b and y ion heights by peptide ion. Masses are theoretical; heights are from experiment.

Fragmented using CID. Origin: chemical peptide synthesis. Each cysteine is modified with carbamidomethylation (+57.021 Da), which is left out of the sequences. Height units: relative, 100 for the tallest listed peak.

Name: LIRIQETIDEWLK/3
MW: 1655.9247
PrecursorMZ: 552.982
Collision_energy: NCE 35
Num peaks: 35
227.175 5 b2
248.684 1 b4^2+
260.197 2 y2
288.163 1 y4^2+
312.713 7 b5^2+
345.676 2 y5^2+
377.235 14 b6^2+
383.277 4 b3
402.219 15 y6^2+
427.758 47 b7^2+
446.276 4 y3
452.742 12 y7^2+
484.300 31 b8^2+
496.361 4 b4
517.264 4 y8^2+
541.814 21 b9^2+
575.319 11 y4
581.293 1 y9^2+
606.335 2 b10^2+
624.419 11 b5
637.835 3 y10^2+
690.346 100 y5
699.375 9 b11^2+
715.886 60 y11^2+
753.462 13 b6
755.917 15 b12^2+
772.428 7 y12^2+
803.430 35 y6
854.509 21 b7
904.477 14 y7
967.594 1 b8
1033.520 6 y8
1082.620 1 b9
1211.663 1 b10
1397.742 1 b11

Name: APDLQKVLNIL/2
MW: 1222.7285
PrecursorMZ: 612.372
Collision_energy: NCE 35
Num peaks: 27
245.186 12 y2
284.124 11 b3
327.184 3 b6^2+
350.242 1 y6^2+
359.229 7 y3
376.719 1 b7^2+
397.208 13 b4
414.271 2 y7^2+
433.261 2 b8^2+
470.813 1 y8^2+
472.313 8 y4
490.282 28 b9^2+
525.267 51 b5
528.327 1 y9^2+
546.824 100 b10^2+
571.381 4 y5
576.853 26 y10^2+
653.362 12 b6
699.476 19 y6
752.430 22 b7
827.535 17 y7
865.514 48 b8
940.619 6 y8
979.557 40 b9
1055.646 8 y9
1092.641 4 b10
1152.699 1 y10

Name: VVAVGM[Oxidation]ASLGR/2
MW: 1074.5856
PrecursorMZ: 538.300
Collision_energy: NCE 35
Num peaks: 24
175.119 2 y1
199.144 25 b2
232.140 14 y2
252.150 1 y5^2+
270.181 31 b3
345.224 11 y3
354.179 2 y7^2+
369.250 23 b4
403.713 7 y8^2+
426.271 6 b5
432.257 18 y4
439.232 85 y9^2+
488.766 8 y10^2+
503.294 13 y5
573.307 7 b6
644.344 11 b7
650.329 13 y6
707.350 100 y7
731.376 11 b8
806.419 38 y8
844.460 13 b9
877.456 80 y9
901.481 4 b10
976.524 1 y10

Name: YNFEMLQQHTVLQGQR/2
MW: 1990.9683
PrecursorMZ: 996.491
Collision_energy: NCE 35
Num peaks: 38
278.114 1 b2
303.178 1 y2
360.199 15 y3
425.182 4 b3
488.258 21 y4
554.225 5 b4
596.266 14 b9^2+
601.342 64 y5
646.790 1 b10^2+
654.363 6 y11^2+
685.265 7 b5
696.324 2 b11^2+
700.410 37 y6
719.883 33 y12^2+
784.404 26 y13^2+
798.349 12 b6
801.458 71 y7
816.896 3 b13^2+
845.406 1 b14^2+
857.938 36 y14^2+
909.436 12 b15^2+
914.960 11 y15^2+
926.408 11 b7
938.517 100 y8
1054.466 9 b8
1066.575 64 y9
1191.525 25 b9
1194.634 56 y10
1292.573 18 b10
1307.718 35 y11
1391.641 30 b11
1438.758 14 y12
1504.725 22 b12
1567.801 2 y13
1632.784 22 b13
1689.805 3 b14
1714.869 1 y14
1817.864 9 b15

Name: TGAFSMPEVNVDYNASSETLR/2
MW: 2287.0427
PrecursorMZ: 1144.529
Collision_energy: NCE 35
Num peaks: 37
377.182 1 b4
389.251 1 y3
464.214 1 b5
518.293 1 y4
578.267 4 y10^2+
595.254 8 b6
605.325 4 y5
692.307 11 b7
692.357 11 y6
763.394 7 y7
798.879 1 y14^2+
821.350 1 b8
847.405 17 y15^2+
877.437 11 y8
912.925 10 y16^2+
920.418 8 b9
956.441 5 y17^2+
1029.975 5 y18^2+
1034.461 3 b10
1040.501 14 y9
1065.494 3 y19^2+
1133.530 7 b11
1155.528 28 y10
1248.557 5 b12
1254.596 10 y11
1368.639 34 y12
1411.620 2 b13
1467.707 8 y13
1525.663 2 b14
1596.700 7 b15
1596.750 7 y14
1683.732 1 b16
1693.803 100 y15
1770.764 1 b17
1824.843 5 y16
1899.807 1 b18
1911.875 2 y17

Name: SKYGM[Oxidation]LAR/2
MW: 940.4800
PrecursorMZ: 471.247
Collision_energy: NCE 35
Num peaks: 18
175.119 5 y1
216.134 26 b2
246.156 3 y2
282.152 1 y5^2+
292.131 1 b5^2+
348.673 1 b6^2+
359.240 3 y3
379.198 15 b3
384.191 1 b7^2+
427.731 8 y7^2+
436.219 4 b4
506.276 4 y4
563.297 38 y5
583.254 2 b5
696.339 3 b6
726.360 100 y6
767.376 4 b7
854.455 1 y7

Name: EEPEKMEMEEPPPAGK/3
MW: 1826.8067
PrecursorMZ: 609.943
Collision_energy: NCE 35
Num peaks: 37
186.616 1 y4^2+
204.134 1 y2
235.142 2 y5^2+
259.092 11 b2
275.171 2 y3
283.668 46 y6^2+
307.145 1 b5^2+
348.190 4 y7^2+
356.145 1 b3
372.224 4 y4
412.711 4 y8^2+
437.187 1 b7^2+
469.277 13 y5
478.231 8 y9^2+
485.188 1 b4
502.707 26 b8^2+
566.330 100 y6
567.228 33 b9^2+
613.283 1 b5
631.749 13 b10^2+
672.320 5 y12^2+
680.276 1 b11^2+
695.372 17 y7
728.802 1 b12^2+
736.842 1 y13^2+
744.323 1 b6
777.329 1 b13^2+
785.368 77 y14^2+
812.847 1 b14^2+
824.415 6 y8
841.358 1 b15^2+
873.366 1 b7
955.455 1 y9
1004.406 2 b8
1084.498 1 y10
1133.449 1 b9
1262.492 1 b10

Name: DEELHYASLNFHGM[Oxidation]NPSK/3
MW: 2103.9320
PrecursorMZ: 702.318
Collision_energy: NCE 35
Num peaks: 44
223.124 1 y4^2+
234.145 2 y2
245.077 14 b2
325.152 1 y6^2+
331.198 7 y3
374.119 19 b3
393.682 15 y7^2+
445.241 4 y4
467.216 10 y8^2+
473.201 1 b8^2+
487.203 7 b4
524.237 10 y9^2+
580.779 8 y10^2+
586.765 7 b10^2+
592.276 11 y5
624.262 43 b5
624.296 43 y11^2+
649.297 42 y6
659.814 28 y12^2+
660.299 25 b11^2+
728.828 16 b12^2+
741.346 62 y13^2+
757.339 6 b13^2+
786.356 25 y7
787.326 26 b6
809.875 100 y14^2+
830.857 8 b14^2+
858.363 23 b7
866.417 18 y15^2+
887.878 28 b15^2+
930.939 23 y16^2+
933.425 11 y8
936.404 5 b16^2+
945.395 12 b8
979.921 9 b17^2+
995.460 2 y17^2+
1047.468 5 y9
1058.479 4 b9
1160.552 3 y10
1172.522 10 b10
1247.584 1 y11
1318.621 5 y12
1319.590 13 b11
1660.706 1 b14

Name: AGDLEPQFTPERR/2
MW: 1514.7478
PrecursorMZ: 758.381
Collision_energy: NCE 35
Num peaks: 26
244.093 2 b3
331.220 10 y2
357.177 1 b4
460.263 1 y3
467.249 2 y7^2+
486.219 2 b5
515.775 60 y8^2+
557.315 2 y4
580.296 3 y9^2+
583.272 1 b6
636.838 100 y10^2+
658.363 2 y5
671.325 2 b12^2+
694.352 9 y11^2+
711.331 1 b7
805.432 2 y6
858.399 2 b8
933.490 1 y7
959.447 3 b9
1030.543 3 y8
1056.500 1 b10
1159.585 1 y9
1185.542 5 b11
1272.670 1 y10
1341.643 5 b12
1387.696 2 y11

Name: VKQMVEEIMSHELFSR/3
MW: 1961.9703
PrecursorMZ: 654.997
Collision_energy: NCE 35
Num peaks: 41
205.113 1 y3^2+
228.171 4 b2
244.138 1 b4^2+
262.151 1 y2
293.673 1 b5^2+
326.177 1 y5^2+
356.229 4 b3
358.194 1 b6^2+
394.706 3 y6^2+
409.219 2 y3
438.222 3 y7^2+
487.270 2 b4
503.742 2 y8^2+
522.303 5 y4
544.778 1 b9^2+
560.284 9 y9^2+
586.338 4 b5
588.294 4 b10^2+
624.806 8 y10^2+
651.346 2 y5
689.327 10 y11^2+
715.381 2 b6
721.344 5 b12^2+
738.861 12 y12^2+
777.886 2 b13^2+
788.405 3 y6
804.381 36 y13^2+
844.423 7 b7
851.421 3 b14^2+
868.411 100 y14^2+
875.437 7 y7
894.937 1 b15^2+
932.458 2 y15^2+
957.507 2 b8
1006.477 4 y8
1088.548 1 b9
1119.562 1 y9
1175.580 1 b10
1248.604 1 y10
1377.647 1 y11
1476.715 1 y12

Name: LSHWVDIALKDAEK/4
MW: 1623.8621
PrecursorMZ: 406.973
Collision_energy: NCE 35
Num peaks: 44
147.113 1 y1
174.100 1 y3^2+
197.443 1 y5^3+
201.123 1 b2
231.613 1 y4^2+
235.138 1 y6^3+
258.817 1 y7^3+
262.634 1 b4^2+
276.155 8 y2
295.661 1 y5^2+
296.511 1 y8^3+
312.169 1 b5^2+
334.854 1 y9^3+
338.182 1 b3
347.193 2 y3
352.203 2 y6^2+
369.682 3 b6^2+
387.721 7 y7^2+
426.224 1 b7^2+
426.900 1 b11^3+
429.903 3 y11^3+
444.263 11 y8^2+
462.219 3 y4
475.589 3 y12^3+
501.777 7 y9^2+
504.600 100 y13^3+
518.285 1 b9^2+
524.262 1 b4
551.311 3 y10^2+
582.332 1 b10^2+
590.314 1 y5
623.330 1 b5
644.351 6 y11^2+
675.364 1 b12^2+
703.398 1 y6
712.880 1 y12^2+
738.357 2 b6
756.396 1 y13^2+
774.436 1 y7
851.441 1 b7
887.520 1 y8
922.478 1 b8
1002.547 1 y9
1035.562 1 b9

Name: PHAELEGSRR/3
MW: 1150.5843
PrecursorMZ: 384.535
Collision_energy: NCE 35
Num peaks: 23
166.114 2 y2^2+
175.119 1 y1
218.103 1 b4^2+
235.119 13 b2
238.140 9 y4^2+
274.645 1 b5^2+
302.662 1 y5^2+
306.156 100 b3
331.220 1 y2
339.166 1 b6^2+
359.204 4 y6^2+
411.193 1 b8^2+
418.252 1 y3
423.725 5 y7^2+
435.199 1 b4
459.244 58 y8^2+
475.274 1 y4
489.244 1 b9^2+
527.773 17 y9^2+
548.283 1 b5
604.316 1 y5
677.325 2 b6
717.400 1 y6

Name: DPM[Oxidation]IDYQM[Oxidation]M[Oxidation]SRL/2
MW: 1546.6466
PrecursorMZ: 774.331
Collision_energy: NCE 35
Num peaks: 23
288.203 8 y2
360.122 22 b3
375.235 8 y3
399.186 7 y6^2+
473.206 31 b4
522.270 13 y4
538.231 1 y8^2+
588.233 27 b5
594.773 1 y9^2+
668.291 42 y10^2+
669.306 30 y5
708.783 88 b11^2+
716.817 68 y11^2+
751.297 24 b6
797.364 28 y6
879.355 18 b7
960.428 42 y7
1026.391 8 b8
1075.455 100 y8
1173.426 7 b9
1188.539 29 y9
1260.458 7 b10
1335.574 3 y10